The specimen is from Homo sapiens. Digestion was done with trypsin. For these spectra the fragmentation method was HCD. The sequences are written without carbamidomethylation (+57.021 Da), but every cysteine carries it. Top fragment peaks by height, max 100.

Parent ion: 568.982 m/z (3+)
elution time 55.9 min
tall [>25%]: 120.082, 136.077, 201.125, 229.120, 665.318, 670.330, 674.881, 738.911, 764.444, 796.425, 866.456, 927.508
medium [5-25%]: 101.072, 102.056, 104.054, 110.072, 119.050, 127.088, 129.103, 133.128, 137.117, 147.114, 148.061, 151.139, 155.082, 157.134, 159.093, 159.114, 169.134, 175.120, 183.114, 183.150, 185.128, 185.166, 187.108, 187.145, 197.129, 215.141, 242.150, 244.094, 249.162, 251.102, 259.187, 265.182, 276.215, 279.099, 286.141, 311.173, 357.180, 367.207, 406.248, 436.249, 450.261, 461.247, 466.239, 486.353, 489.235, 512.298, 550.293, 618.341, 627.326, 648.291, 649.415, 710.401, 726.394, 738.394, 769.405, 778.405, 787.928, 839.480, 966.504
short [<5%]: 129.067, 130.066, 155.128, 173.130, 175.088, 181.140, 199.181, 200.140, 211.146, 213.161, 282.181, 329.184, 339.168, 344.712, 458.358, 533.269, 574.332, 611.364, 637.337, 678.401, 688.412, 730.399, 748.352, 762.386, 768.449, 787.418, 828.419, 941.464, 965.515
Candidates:
1. LDGAINRVPVGFYQR: 0.99
Formula: C77H121N23O21; Backbone bonds with an ion: 10 of 14; Protein match: Phosphorylase b kinase regulatory subunit alpha, liver isoform (PHKA2, P46019)
Marked peaks: 175.120 = y1; 466.239 = y3; 670.330 = y5; 769.405 = y6; 866.456 = y7; 618.341 = y10++; 674.881 = y11++; 710.401 = y12++; 738.911 = y13++; 796.425 = y14++; 229.120 = b2; 286.141 = b3; 357.180 = b4; 839.480 = b8; 730.399 = y13-NH3++; 787.418 = y14-H2O++; 339.168 = b4-H2O; 201.125 = a2; 329.184 = a4; 129.067 = GA internal; 157.134 = AI-CO internal; 169.134 = VP-CO internal; 185.128 = AI internal; 197.129 = VP internal; 242.150 = GAI internal; 244.094 = DGA internal; 101.072 = immonium Q; 120.082 = immonium F; 136.077 = immonium Y